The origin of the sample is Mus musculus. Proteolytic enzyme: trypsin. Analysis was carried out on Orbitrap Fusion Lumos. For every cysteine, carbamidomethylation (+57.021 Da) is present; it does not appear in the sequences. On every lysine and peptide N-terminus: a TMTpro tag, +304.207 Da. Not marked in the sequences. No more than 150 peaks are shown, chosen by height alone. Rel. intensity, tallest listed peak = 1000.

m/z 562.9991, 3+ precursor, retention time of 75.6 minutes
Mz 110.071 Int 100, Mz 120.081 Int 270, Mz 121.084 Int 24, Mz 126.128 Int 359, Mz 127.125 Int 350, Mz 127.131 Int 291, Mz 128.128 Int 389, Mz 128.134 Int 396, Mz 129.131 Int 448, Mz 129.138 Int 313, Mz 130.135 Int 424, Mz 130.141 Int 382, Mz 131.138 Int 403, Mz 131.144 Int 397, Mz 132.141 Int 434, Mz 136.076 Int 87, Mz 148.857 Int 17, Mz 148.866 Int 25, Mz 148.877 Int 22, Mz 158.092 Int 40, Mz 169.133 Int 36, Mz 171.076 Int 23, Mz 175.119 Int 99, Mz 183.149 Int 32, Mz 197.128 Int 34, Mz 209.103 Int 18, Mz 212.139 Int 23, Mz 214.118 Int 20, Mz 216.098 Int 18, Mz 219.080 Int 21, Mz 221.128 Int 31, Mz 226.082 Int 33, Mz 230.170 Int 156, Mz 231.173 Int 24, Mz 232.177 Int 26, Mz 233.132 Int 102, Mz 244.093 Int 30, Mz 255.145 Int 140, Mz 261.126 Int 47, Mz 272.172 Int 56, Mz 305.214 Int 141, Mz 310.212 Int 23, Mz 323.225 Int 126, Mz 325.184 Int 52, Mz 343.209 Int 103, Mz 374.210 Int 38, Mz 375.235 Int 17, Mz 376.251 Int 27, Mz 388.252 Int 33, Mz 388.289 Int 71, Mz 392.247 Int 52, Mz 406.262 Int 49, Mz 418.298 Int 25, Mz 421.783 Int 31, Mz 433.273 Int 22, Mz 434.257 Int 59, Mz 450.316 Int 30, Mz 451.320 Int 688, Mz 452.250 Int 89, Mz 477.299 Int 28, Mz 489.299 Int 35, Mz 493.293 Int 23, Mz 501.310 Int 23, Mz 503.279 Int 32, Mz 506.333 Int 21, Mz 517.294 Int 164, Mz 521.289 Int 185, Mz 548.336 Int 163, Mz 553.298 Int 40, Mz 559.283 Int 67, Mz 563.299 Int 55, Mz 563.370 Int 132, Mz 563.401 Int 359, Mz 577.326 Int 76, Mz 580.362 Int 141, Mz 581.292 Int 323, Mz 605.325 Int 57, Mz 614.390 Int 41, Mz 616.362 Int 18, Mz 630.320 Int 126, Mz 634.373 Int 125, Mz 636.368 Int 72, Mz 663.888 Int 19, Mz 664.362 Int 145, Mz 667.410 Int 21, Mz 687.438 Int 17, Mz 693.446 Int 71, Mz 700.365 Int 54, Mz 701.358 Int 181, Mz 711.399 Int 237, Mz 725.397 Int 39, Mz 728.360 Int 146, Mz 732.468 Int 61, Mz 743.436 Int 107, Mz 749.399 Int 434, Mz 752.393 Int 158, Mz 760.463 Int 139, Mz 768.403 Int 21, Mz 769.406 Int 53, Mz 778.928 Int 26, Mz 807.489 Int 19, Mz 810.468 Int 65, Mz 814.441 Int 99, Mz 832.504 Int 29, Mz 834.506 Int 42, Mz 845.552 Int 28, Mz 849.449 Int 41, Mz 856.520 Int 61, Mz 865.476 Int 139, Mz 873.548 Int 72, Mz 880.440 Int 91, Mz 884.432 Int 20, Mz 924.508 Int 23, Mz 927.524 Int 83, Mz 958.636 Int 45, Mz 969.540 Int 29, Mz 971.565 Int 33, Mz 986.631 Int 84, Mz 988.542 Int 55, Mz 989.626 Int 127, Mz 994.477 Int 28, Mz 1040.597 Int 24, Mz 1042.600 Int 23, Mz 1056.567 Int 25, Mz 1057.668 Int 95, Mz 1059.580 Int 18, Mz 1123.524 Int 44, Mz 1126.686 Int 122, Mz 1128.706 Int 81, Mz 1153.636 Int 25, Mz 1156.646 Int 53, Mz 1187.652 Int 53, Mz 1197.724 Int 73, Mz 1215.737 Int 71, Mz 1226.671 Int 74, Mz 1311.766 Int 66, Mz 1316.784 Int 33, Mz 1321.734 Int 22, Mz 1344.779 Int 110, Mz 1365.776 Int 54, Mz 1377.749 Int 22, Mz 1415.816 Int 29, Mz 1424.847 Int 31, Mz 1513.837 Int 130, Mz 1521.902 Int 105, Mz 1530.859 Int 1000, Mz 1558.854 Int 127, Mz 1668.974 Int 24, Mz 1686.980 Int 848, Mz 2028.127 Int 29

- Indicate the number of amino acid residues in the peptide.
  Residues: 13.

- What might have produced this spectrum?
  1. RGLELLAASEAPR, 99%

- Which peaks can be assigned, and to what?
  y1 +R = 175.119, y2 +P = 272.172, y3 +A = 343.209, y5 +SE = 559.283, y6 +A = 630.320, y7 +A = 701.358, y8 +L = 814.441, y9 +L = 927.524, y10 +E = 1056.567, y12 +GL = 1226.671, b4 = 760.463, b5 +L = 873.548, b6 +L = 986.631, b7 +A = 1057.668, b8 +A = 1128.706, b9 +S = 1215.737, b10 +E = 1344.779, b11 +A = 1415.816, y1-17 = 158.092, y2-17 = 255.145, y12-17(2+) = 605.325, b2-17 = 501.310, b3-17 = 614.390, b4-17 = 743.436, b5-17 = 856.520, b9-18 = 1197.724, b10-18(2+) = 663.888, a4 = 732.468, a5 = 845.552, a6 = 958.636, a10 = 1316.784, prec = 1686.980, whole tag = 305.214, tag reporter = 126.128, tag reporter = 127.125, tag reporter = 127.131, tag reporter = 128.128, tag reporter = 128.134, tag reporter = 129.131, tag reporter = 129.138, tag reporter = 130.135, tag reporter = 130.141, tag reporter = 131.138, tag reporter = 131.144, tag reporter = 132.141
Further peaks fit a co-eluting peptide: TAAYVNAIEK (3+, m/z 563.33): y1 = 451.320, b2 = 477.299, b3 = 548.336, y2 = 580.362, y3 = 693.446, b4 = 711.399, b5 = 810.468, b6 = 924.508